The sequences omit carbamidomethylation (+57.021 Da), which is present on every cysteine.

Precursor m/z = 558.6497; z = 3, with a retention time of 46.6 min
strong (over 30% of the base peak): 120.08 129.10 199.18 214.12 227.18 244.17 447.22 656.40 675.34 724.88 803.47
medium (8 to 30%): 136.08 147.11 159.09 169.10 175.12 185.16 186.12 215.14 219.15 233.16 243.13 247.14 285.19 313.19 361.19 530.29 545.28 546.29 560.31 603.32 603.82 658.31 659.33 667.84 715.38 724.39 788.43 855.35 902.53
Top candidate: unknown

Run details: Species: Psylliodes chrysocephalus. Conditions of this sample: material: whole body, adult females (pool of 4). Enzyme: trypsin. Mass spectrometer Q Exactive, fragmentation HCD.